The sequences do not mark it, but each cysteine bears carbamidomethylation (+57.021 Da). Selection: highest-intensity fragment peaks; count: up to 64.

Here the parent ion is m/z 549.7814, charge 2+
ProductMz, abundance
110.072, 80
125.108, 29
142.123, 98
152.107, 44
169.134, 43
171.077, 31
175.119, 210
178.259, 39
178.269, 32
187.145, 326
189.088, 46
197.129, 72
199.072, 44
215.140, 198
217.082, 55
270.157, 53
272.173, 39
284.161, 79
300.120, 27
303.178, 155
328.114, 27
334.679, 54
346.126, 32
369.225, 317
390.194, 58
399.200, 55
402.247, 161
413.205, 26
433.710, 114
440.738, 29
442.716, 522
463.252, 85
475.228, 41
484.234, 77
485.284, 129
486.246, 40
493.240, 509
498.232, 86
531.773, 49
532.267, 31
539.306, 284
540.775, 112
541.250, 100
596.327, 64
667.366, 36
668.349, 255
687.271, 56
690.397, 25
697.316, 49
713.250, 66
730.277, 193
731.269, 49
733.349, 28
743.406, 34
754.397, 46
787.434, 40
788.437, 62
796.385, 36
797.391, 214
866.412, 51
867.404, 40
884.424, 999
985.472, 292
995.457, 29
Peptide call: LTSEEHVQR
Match probability: 0.99
PTMs: none | Calculated mass: 1097.5465 Da | Precursor error: +1.6 ppm | Matched intensity: 73% | Source protein: Blue-light-activated histidine kinase (cheRf, Q2JZL7) | Protein positions: 652-660
Fragment assignments: 110.072 immonium H | 171.077 int(TS-H2O) | 175.119 y1 | 187.145 a2 | 189.088 int(TS) | 197.129 b2-H2O | 199.072 int(SE-H2O) | 215.140 b2 | 217.082 int(SE) | 270.157 y4^2 | 284.161 b3-H2O | 303.178 y2 | 328.114 int(SEE-H2O) | 334.679 y5^2 | 346.126 int(SEE) | 390.194 y6-H2O^2 | 399.200 y6^2 | 402.247 y3 | 413.205 b4-H2O | 433.710 y7-H2O^2 | 442.716 y7^2 | 484.234 y8-H2O^2 | 493.240 y8^2 | 539.306 y4 | 540.775 parent-H2O^2 | 668.349 y5 | 697.316 b6 | 796.385 b7 | 797.391 y6 | 866.412 y7-H2O | 867.404 y7-NH3 | 884.424 y7 | 985.472 y8

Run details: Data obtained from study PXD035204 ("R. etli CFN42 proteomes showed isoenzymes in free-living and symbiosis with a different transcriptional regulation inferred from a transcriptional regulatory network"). Biological source: Rhizobium etli CFN 42. Conditions of this sample: strain: CFN42; material: free-living cells; setting: free-living culture; time: 6 h growth; medium: minimal medium with ammonium chloride and succinate. The peptides come from proteins digested with trypsin. Setup: LTQ, HCD.